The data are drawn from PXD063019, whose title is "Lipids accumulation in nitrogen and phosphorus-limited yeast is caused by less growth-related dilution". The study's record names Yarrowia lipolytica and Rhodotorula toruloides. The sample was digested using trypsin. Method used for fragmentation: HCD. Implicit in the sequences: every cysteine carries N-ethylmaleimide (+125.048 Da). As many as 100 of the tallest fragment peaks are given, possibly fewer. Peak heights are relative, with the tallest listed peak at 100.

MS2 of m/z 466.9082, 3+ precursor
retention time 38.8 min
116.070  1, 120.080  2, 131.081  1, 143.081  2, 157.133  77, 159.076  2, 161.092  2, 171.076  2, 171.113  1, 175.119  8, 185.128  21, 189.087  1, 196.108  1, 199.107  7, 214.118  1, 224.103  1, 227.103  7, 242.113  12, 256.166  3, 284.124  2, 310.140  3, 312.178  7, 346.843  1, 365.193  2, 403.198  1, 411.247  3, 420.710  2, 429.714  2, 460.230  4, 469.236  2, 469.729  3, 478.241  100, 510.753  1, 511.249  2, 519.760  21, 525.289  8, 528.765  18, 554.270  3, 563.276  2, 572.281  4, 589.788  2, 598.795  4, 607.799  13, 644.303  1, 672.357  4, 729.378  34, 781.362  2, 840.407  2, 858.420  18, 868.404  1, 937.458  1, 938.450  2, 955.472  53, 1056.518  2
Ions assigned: 120.080: imm(F); 131.081: internal AS-CO; 157.133: a(2); 159.076: internal AS; 161.092: internal ST-CO; 171.076: internal ST-H2O; 171.113: internal TP-CO; 175.119: y(1); 185.128: b(2); 189.087: internal ST; 199.107: internal TP; 214.118: internal NV; 227.103: internal PE; 256.166: b(3); 284.124: internal PEG; 312.178: y(2); 365.193: y(6)^2; 411.247: y(3); 420.710: y(7)-H2O^2; 429.714: y(7)^2; 469.236: y(8)-H2O^2; 469.729: y(8)-NH3^2; 478.241: y(8)^2; 519.760: y(9)-H2O^2; 525.289: y(4); 528.765: y(9)^2; 563.276: y(10)-H2O^2; 572.281: y(10)^2; 598.795: y(11)-H2O^2; 607.799: y(11)^2; 644.303: internal PEGFNV; 672.357: y(5); 729.378: y(6); 840.407: y(7)-H2O; 858.420: y(7); 937.458: y(8)-H2O; 938.450: y(8)-NH3; 955.472: y(8); 1056.518: y(9)
Proposed peptide: AIASTPEGFNVHR
Estimated probability: 0.99
Alternatives: -
Elemental formula: C61H95N19O19
Share of listed intensity explained: 92%
Observed mass: 1397.703 Da